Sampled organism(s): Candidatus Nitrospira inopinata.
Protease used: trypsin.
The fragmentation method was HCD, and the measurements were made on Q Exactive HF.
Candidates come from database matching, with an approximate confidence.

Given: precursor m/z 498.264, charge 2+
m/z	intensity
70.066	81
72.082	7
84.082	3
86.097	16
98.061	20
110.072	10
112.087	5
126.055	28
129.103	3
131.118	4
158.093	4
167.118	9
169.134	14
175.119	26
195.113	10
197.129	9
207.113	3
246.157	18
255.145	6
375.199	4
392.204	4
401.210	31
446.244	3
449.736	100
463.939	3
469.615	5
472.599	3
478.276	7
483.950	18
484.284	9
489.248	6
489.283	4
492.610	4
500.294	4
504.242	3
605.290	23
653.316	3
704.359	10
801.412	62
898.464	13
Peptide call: PPPVTEEAR (confidence 99%)
PTMs: none | Elemental formula: C43H70N12O15 | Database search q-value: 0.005 | Protein match: Metallo-beta-lactamase domain-containing protein (NITINOP_1807, A0A0S4KUG6) | Cleavage: one end was not made by the enzyme | Residues the ladder does not order: none
Peak assignments:
70.07 imm P
72.08 imm V
112.09 imm R-NH3
158.09 y1-NH3
167.12 a2
169.13 PV-CO internal
175.12 y1
195.11 b2
197.13 PV internal
246.16 y2
375.20 y3
392.20 y7-H2O++
401.21 y7++
449.74 y8++
504.24 y4
605.29 y5
653.32 PPVTEE internal
704.36 y6
801.41 y7
898.46 y8